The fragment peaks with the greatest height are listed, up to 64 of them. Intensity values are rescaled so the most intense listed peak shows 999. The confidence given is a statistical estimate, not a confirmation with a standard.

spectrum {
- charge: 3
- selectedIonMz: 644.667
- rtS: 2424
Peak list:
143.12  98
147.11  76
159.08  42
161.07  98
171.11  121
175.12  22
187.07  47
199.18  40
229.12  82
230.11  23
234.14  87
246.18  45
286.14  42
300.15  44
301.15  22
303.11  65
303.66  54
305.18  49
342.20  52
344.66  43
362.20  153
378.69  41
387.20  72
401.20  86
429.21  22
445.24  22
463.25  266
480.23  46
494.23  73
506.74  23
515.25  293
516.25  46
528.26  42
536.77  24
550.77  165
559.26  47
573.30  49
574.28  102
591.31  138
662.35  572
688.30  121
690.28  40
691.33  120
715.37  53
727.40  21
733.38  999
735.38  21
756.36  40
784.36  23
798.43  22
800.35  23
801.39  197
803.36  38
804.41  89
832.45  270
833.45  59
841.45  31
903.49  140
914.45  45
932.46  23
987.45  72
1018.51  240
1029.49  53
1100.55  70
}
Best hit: LMEQEGLIWTHRYQK (confidence 0.90)
Chemical formula: C87H134N24O24S; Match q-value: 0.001; Protein: Type VI secretion protein Vgr (WJ53_09085, A0AB73FZ60); Position in protein: 259-273; Measured neutral mass: 1930.979 Da; Stretches of unproven order: L1-G6, T10-Q14
Fragment assignments:
y1	147.11
y6	832.45
y7	1018.51
b6	688.30
b7	801.39
b8	914.45
b9	1100.55
b7-NH3	784.36

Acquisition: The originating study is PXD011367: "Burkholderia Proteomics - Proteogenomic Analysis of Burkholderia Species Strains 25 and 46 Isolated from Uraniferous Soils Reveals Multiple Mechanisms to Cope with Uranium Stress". Material from Burkholderia sp. H5.7(2011) was analysed. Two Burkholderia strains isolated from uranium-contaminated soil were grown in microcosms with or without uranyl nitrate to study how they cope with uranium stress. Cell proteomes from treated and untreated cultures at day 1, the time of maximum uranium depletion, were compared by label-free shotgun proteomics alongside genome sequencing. Sample details: strain: SRS-46; genome: SAMN08567954; material: cells; treatment: untreated (no uranium); dose: 0 µM uranium; time: 1 day; medium: 4 M medium with 0.04% yeast extract. The digesting enzyme was trypsin. The spectra were recorded on Q Exactive.